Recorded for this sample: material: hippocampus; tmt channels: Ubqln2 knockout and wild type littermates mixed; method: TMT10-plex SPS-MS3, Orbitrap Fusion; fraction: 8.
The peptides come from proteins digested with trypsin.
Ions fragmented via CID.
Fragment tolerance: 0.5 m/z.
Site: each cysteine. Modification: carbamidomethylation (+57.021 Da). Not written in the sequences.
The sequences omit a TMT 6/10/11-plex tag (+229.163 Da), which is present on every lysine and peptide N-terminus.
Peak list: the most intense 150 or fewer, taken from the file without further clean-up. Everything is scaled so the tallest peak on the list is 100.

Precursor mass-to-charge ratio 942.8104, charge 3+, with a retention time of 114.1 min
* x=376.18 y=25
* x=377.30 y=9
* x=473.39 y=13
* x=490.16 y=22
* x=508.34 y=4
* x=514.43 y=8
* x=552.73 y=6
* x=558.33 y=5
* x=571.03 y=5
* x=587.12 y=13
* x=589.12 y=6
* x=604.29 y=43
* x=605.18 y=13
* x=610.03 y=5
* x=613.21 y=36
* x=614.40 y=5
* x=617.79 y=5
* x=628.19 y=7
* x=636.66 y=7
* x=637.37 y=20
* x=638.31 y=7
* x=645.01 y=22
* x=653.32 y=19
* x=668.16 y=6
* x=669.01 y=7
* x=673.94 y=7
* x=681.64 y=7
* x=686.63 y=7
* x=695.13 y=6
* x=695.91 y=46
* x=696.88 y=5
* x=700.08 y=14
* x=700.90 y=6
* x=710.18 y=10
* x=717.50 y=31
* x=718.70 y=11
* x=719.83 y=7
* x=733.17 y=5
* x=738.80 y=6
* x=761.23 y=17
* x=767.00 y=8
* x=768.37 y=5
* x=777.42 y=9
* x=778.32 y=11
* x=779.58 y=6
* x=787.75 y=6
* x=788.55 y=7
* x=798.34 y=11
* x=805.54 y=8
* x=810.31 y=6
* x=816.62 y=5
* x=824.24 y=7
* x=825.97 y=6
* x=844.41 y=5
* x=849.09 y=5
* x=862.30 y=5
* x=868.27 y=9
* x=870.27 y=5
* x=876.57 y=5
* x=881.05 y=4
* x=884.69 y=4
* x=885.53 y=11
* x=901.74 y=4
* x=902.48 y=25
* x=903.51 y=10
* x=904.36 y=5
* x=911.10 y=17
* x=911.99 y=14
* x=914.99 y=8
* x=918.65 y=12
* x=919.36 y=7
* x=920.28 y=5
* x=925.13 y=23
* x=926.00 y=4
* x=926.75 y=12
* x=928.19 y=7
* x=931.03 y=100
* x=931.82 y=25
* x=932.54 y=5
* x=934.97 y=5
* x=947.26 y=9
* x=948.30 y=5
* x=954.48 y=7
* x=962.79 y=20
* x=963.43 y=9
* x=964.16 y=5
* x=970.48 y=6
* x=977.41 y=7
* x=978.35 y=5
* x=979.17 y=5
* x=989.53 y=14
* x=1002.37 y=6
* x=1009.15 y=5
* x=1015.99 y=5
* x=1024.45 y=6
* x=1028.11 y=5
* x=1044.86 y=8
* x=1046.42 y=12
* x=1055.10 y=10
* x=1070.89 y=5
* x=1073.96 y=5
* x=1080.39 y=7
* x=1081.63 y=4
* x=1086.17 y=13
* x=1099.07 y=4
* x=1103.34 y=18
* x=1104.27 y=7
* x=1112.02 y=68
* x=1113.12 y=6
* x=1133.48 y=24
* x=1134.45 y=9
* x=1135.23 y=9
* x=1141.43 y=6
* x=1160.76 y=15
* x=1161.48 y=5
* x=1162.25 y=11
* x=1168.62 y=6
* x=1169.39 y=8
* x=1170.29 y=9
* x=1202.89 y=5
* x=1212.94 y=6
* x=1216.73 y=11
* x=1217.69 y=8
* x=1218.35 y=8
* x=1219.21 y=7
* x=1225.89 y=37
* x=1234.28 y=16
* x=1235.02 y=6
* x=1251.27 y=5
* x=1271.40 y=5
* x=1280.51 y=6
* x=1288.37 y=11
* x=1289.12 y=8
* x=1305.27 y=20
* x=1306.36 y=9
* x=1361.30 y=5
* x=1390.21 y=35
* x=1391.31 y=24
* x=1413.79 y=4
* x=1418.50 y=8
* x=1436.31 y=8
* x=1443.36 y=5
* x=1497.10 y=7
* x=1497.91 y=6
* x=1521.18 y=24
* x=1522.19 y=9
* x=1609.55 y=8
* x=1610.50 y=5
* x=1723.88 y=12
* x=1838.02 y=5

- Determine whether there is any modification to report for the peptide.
  No reportable modification.

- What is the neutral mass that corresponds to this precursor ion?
  Subtract 1.00728 from the m/z and multiply the result by 3: 2825.409 Da.

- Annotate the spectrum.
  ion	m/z
y1	376.18
y2	490.16
y3	604.29
y4	717.50
y6	902.48
y7	989.53
y8	1103.34
y9	1218.35
y10²⁺	653.32
y12²⁺	768.37
b4	613.21
b7	947.26
b9	1133.48
b12²⁺	695.91
b13²⁺	761.23
b15	1723.88
b17²⁺	962.79
b20²⁺	1112.02
b21²⁺	1169.39
b22²⁺	1225.89
y3-NH3	587.12
b11-H2O²⁺	637.37
b19-H2O²⁺	1046.42
y3+i	605.18
b4+i	614.40
y6+i	903.51
b7+i	948.30
y8+i	1104.27
b9+i	1134.45
y9+i	1219.21

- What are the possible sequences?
  NGLVSSCSVTGVMSDNSGQLNNK (prob. 0.99)